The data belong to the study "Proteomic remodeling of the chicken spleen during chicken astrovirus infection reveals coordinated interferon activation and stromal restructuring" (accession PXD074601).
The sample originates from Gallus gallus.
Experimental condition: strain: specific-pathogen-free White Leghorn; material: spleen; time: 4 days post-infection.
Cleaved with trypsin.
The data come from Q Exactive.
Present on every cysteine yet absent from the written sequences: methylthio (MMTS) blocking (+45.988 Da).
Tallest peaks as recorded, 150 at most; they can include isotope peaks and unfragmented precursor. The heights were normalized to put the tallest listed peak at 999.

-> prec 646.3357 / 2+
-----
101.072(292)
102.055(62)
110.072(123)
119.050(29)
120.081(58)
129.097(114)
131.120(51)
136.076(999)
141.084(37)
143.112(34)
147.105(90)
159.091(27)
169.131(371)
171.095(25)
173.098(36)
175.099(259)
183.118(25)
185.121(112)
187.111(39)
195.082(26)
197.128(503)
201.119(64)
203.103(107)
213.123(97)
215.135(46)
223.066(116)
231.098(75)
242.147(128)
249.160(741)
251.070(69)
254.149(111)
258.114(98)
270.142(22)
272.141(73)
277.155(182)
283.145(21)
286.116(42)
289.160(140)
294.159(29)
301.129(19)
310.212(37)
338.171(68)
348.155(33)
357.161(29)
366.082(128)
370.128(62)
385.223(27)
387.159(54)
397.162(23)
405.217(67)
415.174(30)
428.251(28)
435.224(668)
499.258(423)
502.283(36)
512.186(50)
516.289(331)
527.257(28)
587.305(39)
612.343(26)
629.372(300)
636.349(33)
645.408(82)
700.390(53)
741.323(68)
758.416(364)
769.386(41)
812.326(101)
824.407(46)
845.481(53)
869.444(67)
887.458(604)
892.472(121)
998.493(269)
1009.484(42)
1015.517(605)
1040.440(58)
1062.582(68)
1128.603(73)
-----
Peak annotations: 101.072 = Imm-Q, 102.055 = Imm-E, 136.076 = Imm-Y, 249.160 = a2+, 277.155 = b2+, 289.160 = y2+, 385.223 = y3-NH3+, 405.217 = b3+, 435.224 = y7-H2O++, 499.258 = y4-NH3+, 516.289 = y4+, 612.343 = y5-NH3+, 629.372 = y5+, 758.416 = y6+, 869.444 = y7-H2O+, 887.458 = y7+, 998.493 = y8-NH3+, 1015.517 = y8+, 1128.603 = y9+
Candidate peptides:
1) YLQEEININR (prob. 0.99)
PTMs: none
Molecular formula: C56H90N16O19
Calculated monoisotopic mass: 1290.6568 Da
Error: +0.0 ppm
Matched intensity: 58%
Bond coverage: 7 of 9
Order not fixed by the main ion series: N7-I8, N9-R10